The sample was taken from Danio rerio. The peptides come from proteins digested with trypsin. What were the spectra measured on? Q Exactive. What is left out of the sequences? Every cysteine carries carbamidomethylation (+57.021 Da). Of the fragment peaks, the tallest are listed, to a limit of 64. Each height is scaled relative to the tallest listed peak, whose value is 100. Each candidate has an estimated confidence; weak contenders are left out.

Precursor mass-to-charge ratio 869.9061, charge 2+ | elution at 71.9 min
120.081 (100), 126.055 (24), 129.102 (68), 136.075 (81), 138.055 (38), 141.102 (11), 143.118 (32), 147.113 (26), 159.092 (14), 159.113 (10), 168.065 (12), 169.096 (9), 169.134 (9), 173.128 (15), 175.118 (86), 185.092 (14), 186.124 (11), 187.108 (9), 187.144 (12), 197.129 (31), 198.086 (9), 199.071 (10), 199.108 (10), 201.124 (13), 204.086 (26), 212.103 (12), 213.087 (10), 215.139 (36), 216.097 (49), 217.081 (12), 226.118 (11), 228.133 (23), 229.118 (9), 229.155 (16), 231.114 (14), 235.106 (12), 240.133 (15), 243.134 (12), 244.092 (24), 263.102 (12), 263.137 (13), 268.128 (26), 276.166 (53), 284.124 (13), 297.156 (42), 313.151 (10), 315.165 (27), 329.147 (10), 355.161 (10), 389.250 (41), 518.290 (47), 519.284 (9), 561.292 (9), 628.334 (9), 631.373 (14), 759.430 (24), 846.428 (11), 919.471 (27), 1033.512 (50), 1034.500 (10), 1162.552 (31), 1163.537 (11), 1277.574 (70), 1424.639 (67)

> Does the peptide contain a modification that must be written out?
None to report.

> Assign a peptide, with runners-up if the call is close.
VSQFDENCQLEITR 99%

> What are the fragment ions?
| m/z | ion |
|---|---|
| 120.08 | imm. F |
| 175.12 | y1 |
| 1277.57 | y10 |
| 1424.64 | y11 |
| 276.17 | y2 |
| 1033.51 | y8 |
| 216.10 | int SQ |
| 518.29 | y4 |
| 297.16 | b3-H2O |
| 389.25 | y3 |
| 215.14 | int IT |
| 1162.55 | y9 |
| 197.13 | int IT-H2O |
| 919.47 | y7 |
| 315.17 | b3 |
| 244.09 | int EN |
| 759.43 | y6 |
| 631.37 | y5 |
| 187.14 | int IT-CO |
| 263.10 | int FD |
| 235.11 | int FD-CO |
| 243.13 | int LE |
| 159.11 | a2 |
| 187.11 | b2 |
| 169.10 | b2-H2O |
| 198.09 | int SQ-H2O |

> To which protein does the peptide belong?
Titin isoform X1 (ttn.2, A0AC58GHF7), residues 3103 to 3116.